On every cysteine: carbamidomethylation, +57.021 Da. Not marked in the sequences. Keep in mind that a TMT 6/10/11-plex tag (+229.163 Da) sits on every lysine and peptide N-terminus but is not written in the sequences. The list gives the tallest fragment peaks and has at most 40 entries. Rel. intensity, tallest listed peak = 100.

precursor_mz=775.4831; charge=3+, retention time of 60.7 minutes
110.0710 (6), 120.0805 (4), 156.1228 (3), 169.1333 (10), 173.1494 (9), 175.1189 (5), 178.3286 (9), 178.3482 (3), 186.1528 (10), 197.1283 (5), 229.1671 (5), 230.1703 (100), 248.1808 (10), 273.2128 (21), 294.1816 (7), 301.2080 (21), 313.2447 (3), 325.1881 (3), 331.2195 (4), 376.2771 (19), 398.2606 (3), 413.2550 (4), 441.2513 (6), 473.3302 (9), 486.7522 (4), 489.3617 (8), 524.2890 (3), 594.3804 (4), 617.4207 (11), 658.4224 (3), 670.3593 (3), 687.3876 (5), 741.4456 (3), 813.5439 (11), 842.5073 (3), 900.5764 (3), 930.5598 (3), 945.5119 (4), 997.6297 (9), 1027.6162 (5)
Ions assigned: 376.2771 is y1; 489.3617 is y2; 617.4207 is y4; 813.5439 is y6; 900.5764 is y7; 997.6297 is y8; 301.2080 is b1; 398.2606 is b2; 594.3804 is b4; 741.4456 is b5; 842.5073 is b6; 273.2128 is a1; 294.1816 is PPV internal; 325.1881 is PVGA internal; 441.2513 is PPVF internal; 670.3593 is PPVFTQ internal; 930.5598 is PVFTQK internal; 120.0805 is immonium F; 230.1703 is cleaved tag
First choice: APPVFTQKPSPVGALK (prob. 0.99)
Modifications: only the fixed ones | Mass error: +1.7 ppm | Explained intensity: 67% | Backbone bonds with an ion: 11 of 15 | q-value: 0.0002 | Protein match: Titin (TTN, Q8WZ42) | Location: 7383-7398 | Precursor neutral mass: 2323.427 Da

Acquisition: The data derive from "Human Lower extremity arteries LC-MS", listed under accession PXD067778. This sample is of Homo sapiens origin. The study screens proteins in lower extremity arteries from patients with type 2 diabetes and from non-diabetic controls to find therapeutic targets for diabetic vascular complications. Three diabetic and three control artery samples, obtained at amputation, were labelled with a 6-plex TMT and measured together in repeated injections. Conditions of this sample: material: lower extremity artery. Digestion of the proteins employed trypsin. Acquired on TripleTOF 5600 with HCD.